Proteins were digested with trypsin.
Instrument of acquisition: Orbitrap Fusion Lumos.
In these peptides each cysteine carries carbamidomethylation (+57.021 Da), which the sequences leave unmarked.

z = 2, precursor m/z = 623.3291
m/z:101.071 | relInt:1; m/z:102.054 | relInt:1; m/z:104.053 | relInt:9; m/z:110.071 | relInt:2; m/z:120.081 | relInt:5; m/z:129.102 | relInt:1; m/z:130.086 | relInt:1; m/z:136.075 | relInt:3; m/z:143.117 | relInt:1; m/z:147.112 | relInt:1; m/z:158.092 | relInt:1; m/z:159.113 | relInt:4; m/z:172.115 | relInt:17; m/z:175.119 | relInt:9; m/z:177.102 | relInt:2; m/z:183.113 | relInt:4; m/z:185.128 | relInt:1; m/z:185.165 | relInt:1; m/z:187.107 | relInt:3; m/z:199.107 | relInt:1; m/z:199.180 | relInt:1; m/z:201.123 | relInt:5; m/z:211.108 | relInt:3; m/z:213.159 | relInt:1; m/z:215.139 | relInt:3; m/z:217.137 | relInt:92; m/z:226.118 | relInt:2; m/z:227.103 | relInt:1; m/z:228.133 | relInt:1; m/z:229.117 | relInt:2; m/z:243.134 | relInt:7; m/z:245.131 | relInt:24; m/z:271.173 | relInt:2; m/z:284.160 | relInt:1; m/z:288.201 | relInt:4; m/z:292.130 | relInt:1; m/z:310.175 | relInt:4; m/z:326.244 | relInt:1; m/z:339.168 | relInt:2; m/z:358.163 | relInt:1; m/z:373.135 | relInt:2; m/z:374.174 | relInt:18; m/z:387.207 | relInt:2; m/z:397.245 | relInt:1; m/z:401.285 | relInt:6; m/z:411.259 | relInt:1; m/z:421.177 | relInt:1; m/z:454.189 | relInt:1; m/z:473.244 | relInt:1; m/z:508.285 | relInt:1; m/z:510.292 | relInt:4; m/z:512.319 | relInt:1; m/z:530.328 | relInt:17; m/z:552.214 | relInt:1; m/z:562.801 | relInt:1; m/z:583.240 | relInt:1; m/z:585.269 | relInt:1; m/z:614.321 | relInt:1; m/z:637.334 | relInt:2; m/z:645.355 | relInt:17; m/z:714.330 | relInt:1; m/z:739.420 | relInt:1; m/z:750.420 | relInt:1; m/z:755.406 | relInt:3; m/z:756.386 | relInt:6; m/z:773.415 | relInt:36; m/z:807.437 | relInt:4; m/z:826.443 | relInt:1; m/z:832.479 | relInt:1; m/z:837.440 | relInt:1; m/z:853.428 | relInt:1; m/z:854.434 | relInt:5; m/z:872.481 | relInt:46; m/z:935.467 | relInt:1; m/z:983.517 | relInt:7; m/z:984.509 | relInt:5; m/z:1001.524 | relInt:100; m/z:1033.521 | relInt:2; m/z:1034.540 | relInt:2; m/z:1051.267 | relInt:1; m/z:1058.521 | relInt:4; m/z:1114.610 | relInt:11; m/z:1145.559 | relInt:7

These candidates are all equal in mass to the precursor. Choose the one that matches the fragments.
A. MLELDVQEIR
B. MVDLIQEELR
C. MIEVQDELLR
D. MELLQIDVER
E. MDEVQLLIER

C, peptide MIEVQDELLR.

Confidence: 0.99
Ion assignments: 175.119 [y1]; 288.201 [y2]; 401.285 [y3]; 530.328 [y4]; 645.355 [y5]; 773.415 [y6]; 387.207 [y6^2]; 872.481 [y7]; 1001.524 [y8]; 1114.610 [y9]; 245.131 [b2]; 374.174 [b3]; 473.244 [b4]; 158.092 [y1-17]; 271.173 [y2-17]; 512.319 [y4-18]; 755.406 [y6-18]; 756.386 [y6-17]; 983.517 [y8-18]; 217.137 [a2]; 614.321 [precursor-18^2]; 201.123 [int. EV-28]; 211.108 [int. EV-18]; 215.139 [int. IE-28]; 228.133 [int. VQ]; 229.117 [int. EV]; 243.134 [int. IE]; 358.163 [int. DEL]; 373.135 [int. QDE]; 101.071 [Imm-Q]; 102.054 [Imm-E]; 104.053 [Imm-M]